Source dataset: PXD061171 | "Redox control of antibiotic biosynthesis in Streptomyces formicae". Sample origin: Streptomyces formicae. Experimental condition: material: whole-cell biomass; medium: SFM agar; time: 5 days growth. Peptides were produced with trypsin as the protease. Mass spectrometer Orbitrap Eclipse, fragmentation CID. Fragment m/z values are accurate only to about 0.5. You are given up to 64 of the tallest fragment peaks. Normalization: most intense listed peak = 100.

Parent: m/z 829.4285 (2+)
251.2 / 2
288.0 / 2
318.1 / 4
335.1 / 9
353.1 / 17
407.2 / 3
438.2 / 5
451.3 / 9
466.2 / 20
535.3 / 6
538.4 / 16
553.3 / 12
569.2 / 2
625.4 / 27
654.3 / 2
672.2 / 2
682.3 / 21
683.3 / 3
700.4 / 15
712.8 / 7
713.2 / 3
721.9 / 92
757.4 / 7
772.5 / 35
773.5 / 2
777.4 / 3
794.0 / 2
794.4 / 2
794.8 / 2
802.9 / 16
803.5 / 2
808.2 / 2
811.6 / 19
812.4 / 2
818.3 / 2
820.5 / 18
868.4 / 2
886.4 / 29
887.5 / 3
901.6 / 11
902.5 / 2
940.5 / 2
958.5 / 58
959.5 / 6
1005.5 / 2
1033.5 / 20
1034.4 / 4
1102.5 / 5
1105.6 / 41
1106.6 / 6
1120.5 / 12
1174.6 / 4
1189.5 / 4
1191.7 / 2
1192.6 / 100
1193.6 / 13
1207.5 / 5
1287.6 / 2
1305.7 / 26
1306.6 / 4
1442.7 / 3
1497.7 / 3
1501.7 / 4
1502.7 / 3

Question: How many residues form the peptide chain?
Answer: A total of 12 residues.

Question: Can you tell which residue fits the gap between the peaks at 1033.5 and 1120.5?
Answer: Between the peaks lies a gap of 87.0, matching serine (S), for which the residue mass is 87.0.

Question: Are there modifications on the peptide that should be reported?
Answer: Yes, it carries a TMTpro tag on K12.

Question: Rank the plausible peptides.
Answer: SQHLSFGEFSSK[TMTpro], 99%

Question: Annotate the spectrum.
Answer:
b(3)-H2O	335.1
b(3)	353.1
a(4)	438.2
y(1)	451.3
b(4)	466.2
b(5)-H2O	535.3
y(2)	538.4
b(5)	553.3
y(3)	625.4
b(6)-H2O	682.3
b(6)	700.4
y(10)²⁺	721.9
b(7)	757.4
y(4)	772.5
y(4) 13C	773.5
parent-H2O²⁺	820.5
b(8)-H2O	868.4
b(8)	886.4
b(8) 13C	887.5
y(5)	901.6
y(5) 13C	902.5
y(6)-H2O	940.5
y(6)	958.5
y(6) 13C	959.5
b(9)	1033.5
b(9) 13C	1034.4
b(10)-H2O	1102.5
y(7)	1105.6
y(7) 13C	1106.6
b(10)	1120.5
y(8)-H2O	1174.6
b(11)-H2O	1189.5
y(8)	1192.6
y(8) 13C	1193.6
b(11)	1207.5
y(9)	1305.7
y(9) 13C	1306.6
y(10)	1442.7

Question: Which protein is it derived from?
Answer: Phosphoserine aminotransferase (serC, A0A291QAX7), residues 95 to 106.